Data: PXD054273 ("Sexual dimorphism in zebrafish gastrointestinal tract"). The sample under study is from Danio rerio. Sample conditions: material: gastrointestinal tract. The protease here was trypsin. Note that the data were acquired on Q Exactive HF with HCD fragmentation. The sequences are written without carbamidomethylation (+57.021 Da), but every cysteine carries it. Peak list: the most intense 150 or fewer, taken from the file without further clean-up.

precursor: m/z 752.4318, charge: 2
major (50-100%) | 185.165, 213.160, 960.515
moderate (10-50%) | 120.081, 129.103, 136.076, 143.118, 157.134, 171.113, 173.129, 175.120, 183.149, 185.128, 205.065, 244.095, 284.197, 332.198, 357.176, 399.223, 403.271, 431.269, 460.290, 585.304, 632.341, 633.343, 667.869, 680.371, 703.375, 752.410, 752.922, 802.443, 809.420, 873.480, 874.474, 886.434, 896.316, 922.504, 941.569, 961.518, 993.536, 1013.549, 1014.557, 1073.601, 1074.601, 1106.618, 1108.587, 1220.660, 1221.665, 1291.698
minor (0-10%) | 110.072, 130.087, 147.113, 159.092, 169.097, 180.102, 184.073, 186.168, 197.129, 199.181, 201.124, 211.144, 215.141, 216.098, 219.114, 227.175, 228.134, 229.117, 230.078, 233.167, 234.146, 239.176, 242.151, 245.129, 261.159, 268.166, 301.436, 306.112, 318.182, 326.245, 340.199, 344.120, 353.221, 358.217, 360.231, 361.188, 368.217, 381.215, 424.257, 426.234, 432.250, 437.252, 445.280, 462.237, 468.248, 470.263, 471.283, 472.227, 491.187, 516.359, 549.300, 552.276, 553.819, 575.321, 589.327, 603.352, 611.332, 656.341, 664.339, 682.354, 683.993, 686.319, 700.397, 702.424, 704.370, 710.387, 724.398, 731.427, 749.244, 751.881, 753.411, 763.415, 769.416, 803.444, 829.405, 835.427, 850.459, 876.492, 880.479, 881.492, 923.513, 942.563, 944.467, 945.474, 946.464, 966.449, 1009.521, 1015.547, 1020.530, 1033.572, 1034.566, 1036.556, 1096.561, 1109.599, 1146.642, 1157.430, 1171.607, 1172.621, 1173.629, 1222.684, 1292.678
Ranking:
#1 VLAFLSAVAGDALTR [99%]
PTMs: none | Elemental formula: C68H114N18O20 | Calculated mass: 1502.8457 Da | Precursor mass error: +2.2 ppm | Matched intensity: 49% | Bond coverage: 11 of 14 | Taxon: Danio rerio | Observed mass: 1502.849 Da | Residues the ladder does not order: V1-L2, A12-T14
Interpreted peaks: 120.081 (immonium F) | 143.118 (internal-AV-CO) | 157.134 (internal-LA-CO) | 171.113 (internal-AV) | 173.129 (internal-LS-CO) | 175.120 (y1) | 185.128 (internal-LA) | 185.165 (a2) | 186.168 (a2 iso1) | 197.129 (internal-LT-H2O) | 201.124 (internal-LS) | 213.160 (b2) | 215.141 (internal-LT) | 219.114 (internal-AF) | 228.134 (internal-VAG) | 233.167 (internal-FL-CO) | 242.151 (internal-AVA) | 244.095 (internal-AGD) | 261.159 (internal-FL) | 284.197 (b3) | 332.198 (internal-LAF) | 357.176 (internal-GDAL) | 403.271 (a4) | 431.269 (b4) | 445.280 (internal-LAFL) | 460.290 (y4) | 575.321 (y5) | 632.341 (y6) | 633.343 (y6 iso1) | 702.424 (b7) | 703.375 (y7) | 802.443 (y8) | 803.444 (y8 iso1) | 873.480 (y9) | 960.515 (y10) | 961.518 (y10 iso1) | 1073.601 (y11) | 1074.601 (y11 iso1) | 1220.660 (y12) | 1291.698 (y13)